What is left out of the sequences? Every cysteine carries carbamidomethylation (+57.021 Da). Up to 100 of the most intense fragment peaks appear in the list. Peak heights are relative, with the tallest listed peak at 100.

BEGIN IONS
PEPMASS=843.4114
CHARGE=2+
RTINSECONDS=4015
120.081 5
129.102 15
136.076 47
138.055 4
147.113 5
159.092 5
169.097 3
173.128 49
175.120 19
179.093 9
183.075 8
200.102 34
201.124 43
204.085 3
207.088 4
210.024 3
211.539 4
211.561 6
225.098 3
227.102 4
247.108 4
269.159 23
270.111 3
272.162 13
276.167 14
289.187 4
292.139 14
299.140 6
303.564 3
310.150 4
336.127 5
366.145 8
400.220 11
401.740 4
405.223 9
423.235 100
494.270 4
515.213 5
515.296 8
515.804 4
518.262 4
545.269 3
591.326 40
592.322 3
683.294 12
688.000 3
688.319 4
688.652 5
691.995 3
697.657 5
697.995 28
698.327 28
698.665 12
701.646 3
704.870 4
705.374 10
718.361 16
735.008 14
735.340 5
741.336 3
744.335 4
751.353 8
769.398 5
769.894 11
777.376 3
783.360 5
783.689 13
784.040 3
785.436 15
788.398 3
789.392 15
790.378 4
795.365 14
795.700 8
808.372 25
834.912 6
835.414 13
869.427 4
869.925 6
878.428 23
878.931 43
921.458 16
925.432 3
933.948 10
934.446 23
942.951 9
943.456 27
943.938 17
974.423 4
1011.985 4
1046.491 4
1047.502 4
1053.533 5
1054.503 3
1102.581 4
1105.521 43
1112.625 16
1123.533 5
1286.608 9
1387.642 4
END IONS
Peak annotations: 269.159 -> y(2) | 423.235 -> y(4) | 494.270 -> y(5) | 591.326 -> y(6) | 751.353 -> y(7) | 808.372 -> y(8) | 921.458 -> y(9) | 1123.533 -> y(10) | 1286.608 -> y(11) | 201.124 -> b(2) | 272.162 -> b(3) | 400.220 -> b(4) | 878.428 -> b(7) | 405.223 -> y(4)-H2O | 545.269 -> b(5)-H2O | 173.128 -> a(2) | 292.139 -> internal PGH | 136.076 -> immonium Y | 159.092 -> immonium W
Proposed sequence: SIAQYW[Oxidation]LGCPAPGHL
Assignment confidence: fairly confident, 90%
Mods: oxidation on W6
Intensity explained: 39%
Backbone bonds with an ion: 11 of 14
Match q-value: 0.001
Taxon: Homo sapiens

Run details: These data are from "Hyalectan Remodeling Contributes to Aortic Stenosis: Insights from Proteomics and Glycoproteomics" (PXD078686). The sample comes from Homo sapiens. Recorded for this sample: material: aortic valve leaflet; extract: 4 M guanidine hydrochloride extract (core matrisome), deglycosylated. The proteins underwent trypsin digestion. Which instrument and fragmentation? Q Exactive HF and HCD.